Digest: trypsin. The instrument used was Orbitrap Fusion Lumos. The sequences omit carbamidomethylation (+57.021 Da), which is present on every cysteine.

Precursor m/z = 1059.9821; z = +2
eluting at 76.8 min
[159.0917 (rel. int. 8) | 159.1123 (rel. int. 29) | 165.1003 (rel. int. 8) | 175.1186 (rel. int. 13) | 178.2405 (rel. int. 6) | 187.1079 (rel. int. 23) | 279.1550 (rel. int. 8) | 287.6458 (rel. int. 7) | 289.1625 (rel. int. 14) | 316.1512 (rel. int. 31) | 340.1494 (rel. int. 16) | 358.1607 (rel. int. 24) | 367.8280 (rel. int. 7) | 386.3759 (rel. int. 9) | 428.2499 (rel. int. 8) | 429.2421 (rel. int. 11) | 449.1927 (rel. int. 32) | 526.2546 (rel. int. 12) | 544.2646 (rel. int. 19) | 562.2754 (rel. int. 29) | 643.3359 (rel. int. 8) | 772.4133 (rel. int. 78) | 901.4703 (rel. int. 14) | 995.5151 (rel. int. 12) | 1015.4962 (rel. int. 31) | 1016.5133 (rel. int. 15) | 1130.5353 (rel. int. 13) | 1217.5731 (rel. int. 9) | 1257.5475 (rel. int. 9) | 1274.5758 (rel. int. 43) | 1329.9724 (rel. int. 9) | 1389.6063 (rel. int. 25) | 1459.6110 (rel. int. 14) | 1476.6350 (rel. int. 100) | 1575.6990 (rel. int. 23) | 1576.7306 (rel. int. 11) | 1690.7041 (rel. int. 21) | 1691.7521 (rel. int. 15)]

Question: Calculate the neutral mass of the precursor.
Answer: 2117.950 Da, obtained as 2 × (m/z − 1.00728).

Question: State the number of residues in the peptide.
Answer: Residue count: 19.

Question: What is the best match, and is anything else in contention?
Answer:
1. SVELDVSDGSDNEPILCNR (0.99)

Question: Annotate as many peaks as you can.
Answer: 159.11 a2, 175.12 y1, 187.11 b2, 289.16 y2, 316.15 b3, 340.15 internal-ELD-H2O, 358.16 internal-ELD, 429.24 b4, 449.19 y3, 526.25 b5-H2O, 544.26 b5, 562.28 y4, 643.34 b6, 772.41 y6, 901.47 y7, 1015.50 y8, 1130.54 y9, 1217.57 y10, 1257.55 y11-NH3, 1274.58 y11, 1389.61 y12, 1459.61 y13-NH3, 1476.64 y13, 1575.70 y14, 1690.70 y15

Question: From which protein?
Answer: Inactive phospholipase C-like protein 1 (PLCL1, Q15111), residues 441 to 459.

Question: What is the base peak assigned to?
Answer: At m/z 1476.6350 the ion is y13, which denotes the last 13 residues (SDGSDNEPILCNR), charge 1+.